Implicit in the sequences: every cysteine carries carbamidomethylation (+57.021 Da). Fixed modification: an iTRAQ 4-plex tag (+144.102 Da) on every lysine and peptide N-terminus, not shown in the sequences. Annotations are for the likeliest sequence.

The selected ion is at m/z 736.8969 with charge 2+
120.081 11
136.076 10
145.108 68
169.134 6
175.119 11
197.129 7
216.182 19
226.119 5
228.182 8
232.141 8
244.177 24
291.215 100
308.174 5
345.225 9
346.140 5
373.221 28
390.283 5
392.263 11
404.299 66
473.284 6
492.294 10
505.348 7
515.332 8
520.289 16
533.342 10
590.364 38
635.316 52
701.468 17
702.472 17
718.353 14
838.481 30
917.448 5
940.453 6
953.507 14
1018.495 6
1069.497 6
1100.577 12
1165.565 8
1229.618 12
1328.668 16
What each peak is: y1 +K = 291.215, y2 +L = 404.299, y3 +E = 533.342, y4 +G = 590.364, y6 +TF = 838.481, y7 +D = 953.507, y8 +F = 1100.577, y9 +E = 1229.618, b1 +V = 244.177, b2 +E = 373.221, b3 +F = 520.289, b4 +D = 635.316, b7 +TFG = 940.453, b8 +E = 1069.497, y3-H2O = 515.332, b5-H2O = 718.353, a1 = 216.182, a2 = 345.225, a3 = 492.294, F immonium = 120.081, whole tag = 145.108
Suggested sequence: VEFDTFGELK
Reliability: 99%
Mods: only the fixed ones
Formula: C63[13C]6H105N13[15N]2O20
Theoretical neutral mass: 1471.7802 Da
Intensity explained: 77%
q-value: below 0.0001
Species: Mus musculus
Observed mass: 1471.779 Da
Residues whose order the peaks leave open: T5-F6

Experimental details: Species of origin: Mus musculus. Sample details: material: sperm; itraq mix: Cmtm4 knockout and wild type. The protease used was trypsin. Run on Q Exactive.